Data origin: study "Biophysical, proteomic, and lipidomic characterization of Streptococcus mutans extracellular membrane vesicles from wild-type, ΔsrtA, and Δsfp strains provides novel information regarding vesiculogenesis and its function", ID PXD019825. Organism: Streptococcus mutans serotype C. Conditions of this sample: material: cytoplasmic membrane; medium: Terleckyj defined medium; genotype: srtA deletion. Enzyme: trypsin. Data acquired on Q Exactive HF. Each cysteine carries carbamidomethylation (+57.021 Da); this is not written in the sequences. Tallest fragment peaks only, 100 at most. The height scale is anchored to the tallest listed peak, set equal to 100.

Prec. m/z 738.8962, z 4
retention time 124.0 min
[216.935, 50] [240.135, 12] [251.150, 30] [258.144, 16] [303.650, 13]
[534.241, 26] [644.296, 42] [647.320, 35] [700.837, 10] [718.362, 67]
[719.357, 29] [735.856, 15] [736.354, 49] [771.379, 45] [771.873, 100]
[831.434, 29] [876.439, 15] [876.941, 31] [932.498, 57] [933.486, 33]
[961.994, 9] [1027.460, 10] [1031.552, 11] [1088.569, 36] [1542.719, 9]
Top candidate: HLEFFNTHPYIAAPILGVTLALEEEK (90%)
Mods: none; Mass error: +4.2 ppm; Matched intensity: 53%; Bonds covered: 11 of 25; Taxon: Streptococcus mutans
Fragment annotation:
534.24,y4+
647.32,y5+
718.36,y6+
831.43,y7+
932.50,y8+
1031.55,y9+
1088.57,y10+
251.15,b2+
735.86,b12++
771.38,b13++
876.44,b15++
258.14,y2-H2O+
876.94,b15++ M+1